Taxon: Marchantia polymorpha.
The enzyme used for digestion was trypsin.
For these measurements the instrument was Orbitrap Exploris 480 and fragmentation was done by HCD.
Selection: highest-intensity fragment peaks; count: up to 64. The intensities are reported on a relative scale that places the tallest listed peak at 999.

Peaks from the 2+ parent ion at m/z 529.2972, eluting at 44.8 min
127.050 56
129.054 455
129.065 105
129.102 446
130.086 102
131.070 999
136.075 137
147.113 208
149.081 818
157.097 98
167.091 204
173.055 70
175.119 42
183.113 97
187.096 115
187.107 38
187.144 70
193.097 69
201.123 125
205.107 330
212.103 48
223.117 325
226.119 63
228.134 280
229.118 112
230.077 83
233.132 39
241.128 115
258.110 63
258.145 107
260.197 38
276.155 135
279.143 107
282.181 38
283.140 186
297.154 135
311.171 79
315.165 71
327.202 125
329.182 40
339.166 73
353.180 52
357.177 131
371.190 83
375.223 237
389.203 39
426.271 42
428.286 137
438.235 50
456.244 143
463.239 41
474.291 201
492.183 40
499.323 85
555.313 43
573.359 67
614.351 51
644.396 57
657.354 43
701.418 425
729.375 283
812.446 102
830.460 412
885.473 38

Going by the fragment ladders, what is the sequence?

The 2+ precursor ion, m/z 529.2972, has neutral mass 1056.580 Da.

Here is the y series, read from the C-terminus and starting from water plus a proton (19.018):
y1 147.113: +128.095 = K
y2 276.155: +129.042 = E
y3 375.223: +99.068 = V
y4 474.291: +99.068 = V
y5 573.359: +99.068 = V
y6 644.396: +71.037 = A
y7 701.418: +57.022 = G
y8 830.460: +129.042 = E
The whole peptide (MH+) lies 227.13 above the last y ion, matching possibly A + R, or L/I + N, or Q + V (order not shown)

The b ions, taken from the N-terminus, build up from a proton (1.007):
b(n) 129.065: +128.058 = possibly Q, or A + G (order not shown)
b(n) 228.134: +99.069 = V
b(n) 357.177: +129.043 = E

Combined: <gap 128.058>VEGAVVVEK. These steps give only the mass of each gap.

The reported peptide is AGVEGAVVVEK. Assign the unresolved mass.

128.058 Da is AG, whose residues add up to 128.059.
Its calculated mass is 1056.582 Da, and the precursor gives 1056.580.

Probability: 99%
Peak labels:
- b2, 129.065
- y1-H2O, 129.102
- y1-NH3, 130.086
- y1, 147.113
- b3, 228.134
- int(EGA), 258.110
- y2-H2O, 258.145
- y2, 276.155
- int(GAVV), 327.202
- a4, 329.182
- b4-H2O, 339.166
- b4, 357.177
- y3, 375.223
- y4, 474.291
- y5, 573.359
- y6, 644.396
- y7, 701.418
- y8-H2O, 812.446
- y8, 830.460